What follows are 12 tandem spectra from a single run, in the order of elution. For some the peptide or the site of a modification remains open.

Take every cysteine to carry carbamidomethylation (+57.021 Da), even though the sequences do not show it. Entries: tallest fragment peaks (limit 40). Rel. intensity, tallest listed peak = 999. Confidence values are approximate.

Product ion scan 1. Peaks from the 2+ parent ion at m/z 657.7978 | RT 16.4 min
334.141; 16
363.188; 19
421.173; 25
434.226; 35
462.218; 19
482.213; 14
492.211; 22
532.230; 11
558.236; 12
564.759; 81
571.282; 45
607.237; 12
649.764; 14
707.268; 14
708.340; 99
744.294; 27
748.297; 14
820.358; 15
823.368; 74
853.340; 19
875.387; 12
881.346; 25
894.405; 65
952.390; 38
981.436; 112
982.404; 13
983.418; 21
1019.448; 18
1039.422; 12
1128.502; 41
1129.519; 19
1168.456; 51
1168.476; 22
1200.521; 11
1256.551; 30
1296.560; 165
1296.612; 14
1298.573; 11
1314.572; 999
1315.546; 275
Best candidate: GEFSADHHASEK
Posterior probability: 90%
Other contenders: nothing close
Ions assigned:
* 363.188 = y(3) +SEK
* 434.226 = y(4) +A
* 571.282 = y(5) +H
* 708.340 = y(6) +H
* 823.368 = y(7) +D
* 894.405 = y(8) +A
* 981.436 = y(9) +S
* 1128.502 = y(10) +F
* 564.759 = y(10)^2
* 334.141 = b(3) +GEF
* 421.173 = b(4) +S
* 492.211 = b(5) +A
* 607.237 = b(6) +D
* 744.294 = b(7) +H
* 881.346 = b(8) +H
* 952.390 = b(9) +A
* 1039.422 = b(10) +S
* 1168.456 = b(11) +E
* 482.213 = y(9)-H2O^2
* 1314.572 = p

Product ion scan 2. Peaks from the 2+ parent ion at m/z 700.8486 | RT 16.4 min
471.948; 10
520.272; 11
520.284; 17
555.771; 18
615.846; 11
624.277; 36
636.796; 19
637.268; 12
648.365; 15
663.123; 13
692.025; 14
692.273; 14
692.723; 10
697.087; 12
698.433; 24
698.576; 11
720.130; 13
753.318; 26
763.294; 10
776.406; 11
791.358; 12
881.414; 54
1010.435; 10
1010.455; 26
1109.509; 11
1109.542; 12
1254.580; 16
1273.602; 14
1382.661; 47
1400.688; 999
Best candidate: KYVEKEGSSSMR
Posterior probability: 90%
Other contenders: nothing close
Ions assigned:
* 624.277 = y(6)
* 753.318 = y(7) +E
* 881.414 = y(8) +K
* 1010.455 = y(9) +E
* 636.796 = y(11)^2 +YV
* 520.272 = b(4)
* 648.365 = b(5) +K
* 1254.580 = y(11)-H2O
* 1400.688 = p

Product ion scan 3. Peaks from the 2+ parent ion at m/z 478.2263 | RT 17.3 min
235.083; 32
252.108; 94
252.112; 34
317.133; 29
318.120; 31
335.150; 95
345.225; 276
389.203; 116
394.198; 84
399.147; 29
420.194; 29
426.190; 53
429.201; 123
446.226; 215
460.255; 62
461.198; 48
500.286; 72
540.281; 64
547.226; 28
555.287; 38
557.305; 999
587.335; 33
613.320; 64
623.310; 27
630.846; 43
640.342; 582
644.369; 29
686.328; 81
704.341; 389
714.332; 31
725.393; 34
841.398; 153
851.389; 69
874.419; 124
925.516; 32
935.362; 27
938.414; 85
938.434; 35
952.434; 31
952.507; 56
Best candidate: NHM(+15.99)PDIGR
Posterior probability: 99%
Other contenders: nothing close
Ions assigned:
* 345.225 = y(3) +IGR
* 460.255 = y(4) +D
* 557.305 = y(5) +P
* 704.341 = y(6) +M(+15.99)
* 841.398 = y(7) +H
* 252.108 = b(2) +NH
* 399.147 = b(3) +M(+15.99)
* 540.281 = y(5)-NH3
* 640.342 = y(6)-CH4SO
* 686.328 = y(6)-H2O
* 235.083 = b(2)-NH3
* 547.226 = b(5)-CH4SO
* 446.226 = p-CH4SO^2

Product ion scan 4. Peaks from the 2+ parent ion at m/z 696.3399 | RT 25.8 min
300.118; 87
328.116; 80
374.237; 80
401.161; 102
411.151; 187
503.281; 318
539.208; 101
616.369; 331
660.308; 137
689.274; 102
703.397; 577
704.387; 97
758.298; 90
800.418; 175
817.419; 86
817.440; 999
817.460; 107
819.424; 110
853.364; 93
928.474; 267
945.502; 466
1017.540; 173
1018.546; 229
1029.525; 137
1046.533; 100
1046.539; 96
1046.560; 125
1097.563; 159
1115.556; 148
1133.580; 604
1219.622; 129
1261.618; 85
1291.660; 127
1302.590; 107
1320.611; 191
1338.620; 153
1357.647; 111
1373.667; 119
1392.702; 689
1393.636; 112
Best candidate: EESTQNSLENIK
Posterior probability: 99%
Other contenders: nothing close
Ions assigned:
* 374.237 = y(3) +NIK
* 503.281 = y(4) +E
* 616.369 = y(5) +L
* 703.397 = y(6) +S
* 817.440 = y(7) +N
* 945.502 = y(8) +Q
* 1046.539 = y(9) +T
* 1133.580 = y(10) +S
* 689.274 = b(6)
* 800.418 = y(7)-NH3
* 928.474 = y(8)-NH3
* 1029.525 = y(9)-NH3
* 1115.556 = y(10)-H2O
* 328.116 = b(3)-H2O
* 758.298 = b(7)-H2O

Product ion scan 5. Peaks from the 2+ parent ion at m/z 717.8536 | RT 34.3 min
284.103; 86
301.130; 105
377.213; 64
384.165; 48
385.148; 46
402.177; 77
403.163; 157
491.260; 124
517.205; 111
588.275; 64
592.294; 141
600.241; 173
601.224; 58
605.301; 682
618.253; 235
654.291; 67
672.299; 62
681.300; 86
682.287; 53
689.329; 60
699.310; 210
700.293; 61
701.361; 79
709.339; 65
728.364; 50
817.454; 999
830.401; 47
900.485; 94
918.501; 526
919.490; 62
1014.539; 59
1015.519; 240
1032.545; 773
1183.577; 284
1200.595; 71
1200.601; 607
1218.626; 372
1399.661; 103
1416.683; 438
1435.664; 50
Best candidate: SEWNTVLNNTTR
Posterior probability: 99%
Other contenders: nothing close
Ions assigned:
* 377.213 = y(3) +TTR
* 491.260 = y(4) +N
* 605.301 = y(5) +N
* 817.454 = y(7) +VL
* 918.501 = y(8) +T
* 1032.545 = y(9) +N
* 1218.626 = y(10) +W
* 403.163 = b(3) +SEW
* 517.205 = b(4) +N
* 618.253 = b(5) +T
* 830.401 = b(7) +VL
* 588.275 = y(5)-NH3
* 701.361 = y(6)-NH3
* 900.485 = y(8)-H2O
* 1014.539 = y(9)-H2O
* 1015.519 = y(9)-NH3
* 385.148 = b(3)-H2O
* 600.241 = b(5)-H2O
* 601.224 = b(5)-NH3
* 699.310 = b(6)-H2O
* 700.293 = b(6)-NH3
* 709.339 = p-NH3^2
* 301.130 = WN internal
* 384.165 = WNT-H2O internal
* 402.177 = WNT internal

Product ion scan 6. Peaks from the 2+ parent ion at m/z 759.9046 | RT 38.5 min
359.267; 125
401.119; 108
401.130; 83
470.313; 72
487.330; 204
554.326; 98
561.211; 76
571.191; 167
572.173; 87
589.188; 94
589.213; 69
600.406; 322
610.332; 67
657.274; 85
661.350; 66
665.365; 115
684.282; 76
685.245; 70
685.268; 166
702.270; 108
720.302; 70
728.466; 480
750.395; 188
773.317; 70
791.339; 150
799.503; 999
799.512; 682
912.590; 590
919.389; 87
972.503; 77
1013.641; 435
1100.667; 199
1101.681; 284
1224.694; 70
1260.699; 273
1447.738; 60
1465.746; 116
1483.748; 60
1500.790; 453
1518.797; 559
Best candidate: NGSCSTIAQLQLVK
Posterior probability: 99%
Other contenders: nothing close
Ions assigned:
* 359.267 = y(3) +LVK
* 487.330 = y(4) +Q
* 600.406 = y(5) +L
* 728.466 = y(6) +Q
* 799.503 = y(7) +A
* 912.590 = y(8) +I
* 1013.641 = y(9) +T
* 1100.667 = y(10) +S
* 1260.699 = y(11) +C
* 720.302 = b(7)
* 791.339 = b(8) +A
* 919.389 = b(9) +Q
* 665.365 = y(12)-H2O^2
* 401.119 = b(4)-H2O
* 589.213 = b(6)-H2O
* 773.317 = b(8)-H2O
* 1518.797 = p

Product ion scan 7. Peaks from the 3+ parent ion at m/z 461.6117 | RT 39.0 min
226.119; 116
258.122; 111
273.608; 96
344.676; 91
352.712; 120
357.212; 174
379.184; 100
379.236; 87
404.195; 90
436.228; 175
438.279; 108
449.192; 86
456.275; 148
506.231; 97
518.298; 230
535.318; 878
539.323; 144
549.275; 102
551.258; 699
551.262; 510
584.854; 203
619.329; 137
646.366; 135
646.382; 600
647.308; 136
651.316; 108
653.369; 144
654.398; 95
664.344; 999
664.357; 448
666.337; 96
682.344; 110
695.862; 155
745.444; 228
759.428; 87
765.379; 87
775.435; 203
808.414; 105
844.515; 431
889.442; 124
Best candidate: TLVPQVVEELKK
Posterior probability: 90%
Other contenders: nothing close
Ions assigned:
* 646.382 = y(5)
* 745.444 = y(6) +V
* 844.515 = y(7) +V
* 535.318 = y(9)^2 +PQ
* 357.212 = y(9)^3
* 584.854 = y(10)^2 +V
* 539.323 = b(5)
* 682.344 = PQVVEE internal

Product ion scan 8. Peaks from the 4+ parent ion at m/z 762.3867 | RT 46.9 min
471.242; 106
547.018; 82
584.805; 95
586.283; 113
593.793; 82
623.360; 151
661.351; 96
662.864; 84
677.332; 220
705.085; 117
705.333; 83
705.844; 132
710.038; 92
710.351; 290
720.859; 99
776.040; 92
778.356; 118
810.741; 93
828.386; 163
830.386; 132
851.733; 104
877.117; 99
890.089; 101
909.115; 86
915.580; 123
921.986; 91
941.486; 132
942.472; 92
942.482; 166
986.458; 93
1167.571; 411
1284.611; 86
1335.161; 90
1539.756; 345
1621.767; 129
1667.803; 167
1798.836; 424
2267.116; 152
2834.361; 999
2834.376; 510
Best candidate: IVPAVNQIEFHPGYWQPELTEYCKK
Posterior probability: 60%
Other contenders: nothing close
Ions assigned:
* 828.386 = y(6)
* 941.486 = y(7) +L
* 471.242 = y(7)^2
* 1167.571 = y(9) +PE
* 1798.836 = y(14)
* 2834.361 = y(23)

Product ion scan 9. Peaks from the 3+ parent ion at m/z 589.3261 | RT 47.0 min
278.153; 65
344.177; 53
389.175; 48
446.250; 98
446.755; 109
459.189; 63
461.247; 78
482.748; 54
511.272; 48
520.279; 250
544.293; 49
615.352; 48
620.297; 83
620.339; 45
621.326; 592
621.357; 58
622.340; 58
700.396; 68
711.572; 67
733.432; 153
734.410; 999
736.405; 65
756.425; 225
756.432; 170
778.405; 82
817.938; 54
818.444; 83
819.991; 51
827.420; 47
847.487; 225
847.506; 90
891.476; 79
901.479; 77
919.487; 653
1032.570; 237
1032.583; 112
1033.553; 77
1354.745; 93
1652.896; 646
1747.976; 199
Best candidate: LGELKSGAYLLTLEMK
Posterior probability: 90%
Other contenders: nothing close
Ions assigned:
* 278.153 = y(2) +MK
* 520.279 = y(4) +LE
* 621.326 = y(5) +T
* 734.410 = y(6) +L
* 847.487 = y(7) +L
* 1652.896 = y(15)
* 756.425 = b(8)
* 919.487 = b(9) +Y
* 1032.570 = b(10) +L
* 817.938 = y(15)-H2O^2
* 901.479 = b(9)-H2O
* 736.405 = b(14)-NH3^2
* 818.444 = y(15)-H2O^2+i

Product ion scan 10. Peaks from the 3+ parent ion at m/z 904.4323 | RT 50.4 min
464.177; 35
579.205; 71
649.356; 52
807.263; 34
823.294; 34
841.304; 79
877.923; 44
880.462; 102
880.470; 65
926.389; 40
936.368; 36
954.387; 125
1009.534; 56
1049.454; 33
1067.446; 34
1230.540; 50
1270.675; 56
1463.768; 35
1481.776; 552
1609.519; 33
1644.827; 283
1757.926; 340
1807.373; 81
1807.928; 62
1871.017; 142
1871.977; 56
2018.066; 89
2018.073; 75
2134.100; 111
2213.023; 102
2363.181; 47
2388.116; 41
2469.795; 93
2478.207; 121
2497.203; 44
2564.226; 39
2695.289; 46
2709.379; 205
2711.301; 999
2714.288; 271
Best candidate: FSDNDDFIIYPNPTTAHQDIFIK
Posterior probability: 90%
Other contenders: nothing close
Ions assigned:
* 1270.675 = y(11)
* 1481.776 = y(13) +PN
* 1644.827 = y(14) +Y
* 1757.926 = y(15) +I
* 1871.017 = y(16) +I
* 2018.073 = y(17) +F
* 1009.534 = y(17)^2
* 2564.226 = y(22)
* 464.177 = b(4)
* 579.205 = b(5) +D
* 841.304 = b(7) +DF
* 954.387 = b(8) +I
* 1230.540 = b(10) +IY
* 1463.768 = y(13)-H2O
* 823.294 = b(7)-H2O
* 936.368 = b(8)-H2O
* 1049.454 = b(9)-H2O
* 926.389 = a(8)
* 2711.301 = p

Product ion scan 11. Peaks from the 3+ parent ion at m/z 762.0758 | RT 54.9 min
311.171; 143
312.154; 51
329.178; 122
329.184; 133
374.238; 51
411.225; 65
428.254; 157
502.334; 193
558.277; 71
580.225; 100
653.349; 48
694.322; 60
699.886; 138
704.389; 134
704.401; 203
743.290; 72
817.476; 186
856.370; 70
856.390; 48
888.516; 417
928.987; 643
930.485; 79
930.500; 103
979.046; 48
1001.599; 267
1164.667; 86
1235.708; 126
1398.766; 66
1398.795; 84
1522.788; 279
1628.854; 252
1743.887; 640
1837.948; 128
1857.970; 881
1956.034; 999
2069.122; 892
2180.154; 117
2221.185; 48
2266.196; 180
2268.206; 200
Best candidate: NTLVLDTEYAYIALSDKGVAK
Posterior probability: 99%
Other contenders: nothing close
Ions assigned:
* 374.238 = y(4)
* 502.334 = y(5) +K
* 704.389 = y(7) +SD
* 817.476 = y(8) +L
* 888.516 = y(9) +A
* 1001.599 = y(10) +I
* 1164.667 = y(11) +Y
* 1235.708 = y(12) +A
* 1398.766 = y(13) +Y
* 699.886 = y(13)^2
* 1628.854 = y(15) +TE
* 1743.887 = y(16) +D
* 928.987 = y(17)^2 +L
* 1956.034 = y(18) +V
* 2069.122 = y(19) +L
* 329.184 = b(3) +NTL
* 428.254 = b(4) +V
* 311.171 = b(3)-H2O
* 312.154 = b(3)-NH3
* 411.225 = b(4)-NH3

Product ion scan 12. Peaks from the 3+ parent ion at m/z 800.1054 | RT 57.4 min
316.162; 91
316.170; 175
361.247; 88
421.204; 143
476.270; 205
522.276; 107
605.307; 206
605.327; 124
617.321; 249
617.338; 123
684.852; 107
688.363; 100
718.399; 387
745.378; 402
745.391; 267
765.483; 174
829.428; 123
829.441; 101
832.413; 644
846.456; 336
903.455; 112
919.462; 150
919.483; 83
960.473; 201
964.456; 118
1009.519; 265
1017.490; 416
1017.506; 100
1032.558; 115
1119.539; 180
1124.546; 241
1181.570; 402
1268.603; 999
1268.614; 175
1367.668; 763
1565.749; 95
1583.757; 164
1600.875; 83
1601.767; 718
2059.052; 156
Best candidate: LILPTAGVSISDLTGGASGAVVDER
Posterior probability: 90%
Other contenders: nothing close
Ions assigned:
* 617.321 = y(5)
* 688.363 = y(6) +A
* 745.378 = y(7) +G
* 832.413 = y(8) +S
* 903.455 = y(9) +A
* 960.473 = y(10) +G
* 1017.490 = y(11) +G
* 2059.052 = y(22)
* 765.483 = b(8)

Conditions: Sampled organism(s): Chryseobacterium nematophagum. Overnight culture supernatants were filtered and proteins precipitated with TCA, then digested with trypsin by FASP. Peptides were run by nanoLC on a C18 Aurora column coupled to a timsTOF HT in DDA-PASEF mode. The digestion used trypsin. What were the spectra measured on? timsTOF HT.